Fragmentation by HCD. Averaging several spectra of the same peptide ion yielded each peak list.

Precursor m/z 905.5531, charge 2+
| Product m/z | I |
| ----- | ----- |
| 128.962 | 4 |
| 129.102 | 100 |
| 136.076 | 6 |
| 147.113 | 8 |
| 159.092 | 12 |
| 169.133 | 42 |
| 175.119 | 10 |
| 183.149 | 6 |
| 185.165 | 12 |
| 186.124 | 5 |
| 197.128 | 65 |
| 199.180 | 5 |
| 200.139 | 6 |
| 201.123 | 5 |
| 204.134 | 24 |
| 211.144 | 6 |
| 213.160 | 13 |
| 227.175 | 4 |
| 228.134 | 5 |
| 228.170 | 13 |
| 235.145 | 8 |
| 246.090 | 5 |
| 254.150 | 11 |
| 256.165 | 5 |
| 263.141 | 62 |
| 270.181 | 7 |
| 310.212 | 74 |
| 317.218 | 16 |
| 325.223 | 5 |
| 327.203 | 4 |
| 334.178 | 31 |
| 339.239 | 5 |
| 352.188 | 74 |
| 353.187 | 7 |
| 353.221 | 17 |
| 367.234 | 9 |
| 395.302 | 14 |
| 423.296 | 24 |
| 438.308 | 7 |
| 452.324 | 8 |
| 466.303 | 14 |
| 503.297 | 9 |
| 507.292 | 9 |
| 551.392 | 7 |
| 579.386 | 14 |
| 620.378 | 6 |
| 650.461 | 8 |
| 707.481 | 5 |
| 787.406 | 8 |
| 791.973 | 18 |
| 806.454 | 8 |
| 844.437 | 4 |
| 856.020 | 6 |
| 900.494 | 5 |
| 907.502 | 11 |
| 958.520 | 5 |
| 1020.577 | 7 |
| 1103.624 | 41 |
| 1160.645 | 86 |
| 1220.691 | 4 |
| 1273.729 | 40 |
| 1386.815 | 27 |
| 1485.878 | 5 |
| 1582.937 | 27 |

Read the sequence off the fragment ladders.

Precursor: m/z 905.5531; charge: 2+; neutral mass: 1809.092 Da.

Start at 19.018 (water plus a proton) and follow the y series from the C-terminus:
y1 147.113: +128.095 = K
y2 204.134: +57.021 = G
y3 317.218: +113.084 = L/I
y4 507.292: +190.074 = W(+3.99)
y5 620.378: +113.086 = L/I
y6 806.454: +186.076 = W
y7 907.502: +101.048 = T
y9 1103.624: +196.122 = a gap that could be P + V
y10 1160.645: +57.021 = G
y11 1273.729: +113.084 = L/I
y12 1386.815: +113.086 = L/I
y13 1485.878: +99.063 = V
y14 1582.937: +97.059 = P
How far from the last y ion to MH+? 227.16 = a gap that could be K + V

We read the b series from the N-terminus, starting from a proton (1.007):
b2 228.170: +227.163 = a gap that could be K + V
b3 325.223: +97.053 = P
b ion 650.461: +325.238 = unidentified residues
b ion 707.481: +57.020 = G

So far the sequence reads [227.163 Da]PVLLG[196.122 Da]TWLW(kyn)LGK, with masses in place of the unread parts. L = Leu or Ile.

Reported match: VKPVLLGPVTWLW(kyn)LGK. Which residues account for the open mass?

VK accounts for the 227.163 gap (calc. 227.163).
PV accounts for the 196.122 gap (calc. 196.121).
The whole peptide comes to 1809.092 Da, against 1809.092 measured.

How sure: 90%
Runners-up: VKPVLLGPVTW(kyn)LWLGK (5%)
Annotation (top candidate):
| m/z | ion |
|---|---|
| 129.102 | y1-H2O |
| 147.113 | y1 |
| 159.092 | imm. W |
| 186.124 | y2-H2O |
| 204.134 | y2 |
| 211.144 | b2-NH3 |
| 228.170 | b2 |
| 254.150 | internal-GPV |
| 310.212 | internal-PVL |
| 317.218 | y3 |
| 325.223 | b3 |
| 367.234 | internal-LGPV |
| 423.296 | internal-PVLL |
| 438.308 | internal-KPVL |
| 507.292 | y4 |
| 620.378 | y5 |
| 650.461 | b6 |
| 707.481 | b7 |
| 787.406 | internal-PVTWLW(kyn) |
| 791.973 | y14^2+ |
| 806.454 | y6 |
| 856.020 | y15^2+ |
| 907.502 | y7 |
| 1103.624 | y9 |
| 1160.645 | y10 |
| 1273.729 | y11 |
| 1386.815 | y12 |
| 1485.878 | y13 |
| 1582.937 | y14 |